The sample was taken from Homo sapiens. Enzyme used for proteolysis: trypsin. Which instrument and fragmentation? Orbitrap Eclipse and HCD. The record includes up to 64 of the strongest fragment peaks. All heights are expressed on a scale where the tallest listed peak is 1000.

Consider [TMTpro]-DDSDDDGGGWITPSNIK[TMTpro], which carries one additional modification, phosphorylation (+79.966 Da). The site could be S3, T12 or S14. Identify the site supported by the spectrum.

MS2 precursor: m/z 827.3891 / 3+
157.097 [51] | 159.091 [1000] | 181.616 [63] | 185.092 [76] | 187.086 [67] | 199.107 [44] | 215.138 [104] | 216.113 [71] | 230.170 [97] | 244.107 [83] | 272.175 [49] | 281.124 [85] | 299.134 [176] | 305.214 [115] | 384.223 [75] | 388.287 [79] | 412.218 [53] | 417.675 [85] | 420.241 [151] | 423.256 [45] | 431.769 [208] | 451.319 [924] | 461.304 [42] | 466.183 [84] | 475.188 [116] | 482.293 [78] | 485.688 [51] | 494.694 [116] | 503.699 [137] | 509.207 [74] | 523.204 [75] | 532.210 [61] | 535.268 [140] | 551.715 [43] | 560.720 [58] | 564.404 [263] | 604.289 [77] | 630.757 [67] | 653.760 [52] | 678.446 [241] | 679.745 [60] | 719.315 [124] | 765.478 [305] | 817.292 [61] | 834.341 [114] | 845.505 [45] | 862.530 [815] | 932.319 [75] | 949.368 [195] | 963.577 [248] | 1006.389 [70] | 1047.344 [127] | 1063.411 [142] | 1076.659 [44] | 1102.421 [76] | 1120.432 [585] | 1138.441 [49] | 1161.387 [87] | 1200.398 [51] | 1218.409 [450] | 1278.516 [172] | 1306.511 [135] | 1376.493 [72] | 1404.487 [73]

Putting the modification on S3 matches y(6) at 963.577, b(6) at 1047.344 and b(9) at 1218.409; putting it on T12 does not. A fit to y(4) at 765.478, y(5) at 862.530 and b(9) at 1218.409 is obtained with S3 and not with S14. [TMTpro]-DDS[Phospho]DDDGGGWITPSNIK[TMTpro], modified at S3.

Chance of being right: 99%
Ions assigned:
  157.097 PS-28 internal
  159.091 immonium W
  185.092 PS internal
  199.107 TP internal
  215.138 IT internal
  216.113 GW-28 internal
  244.107 GW internal
  281.124 PSN-18 internal
  299.134 PSN internal
  305.214 cleaved tag
  412.218 PSNI internal
  420.241 b(1)
  423.256 y(5)-17(2+)
  431.769 y(5)(2+)
  451.319 y(1)
  482.293 y(6)(2+)
  535.268 b(2)
  564.404 y(2)
  604.289 b(3)-98
  678.446 y(3)
  719.315 b(4)-98
  765.478 y(4)
  817.292 b(4)
  834.341 b(5)-98
  845.505 y(5)-17
  862.530 y(5)
  932.319 b(5)
  949.368 b(6)-98
  963.577 y(6)
  1006.389 b(7)-98
  1047.344 b(6)
  1063.411 b(8)-98
  1076.659 y(7)
  1120.432 b(9)-98
  1161.387 b(8)
  1200.398 b(9)-18
  1218.409 b(9)
  1306.511 b(10)-98
  1376.493 a(10)
  1404.487 b(10)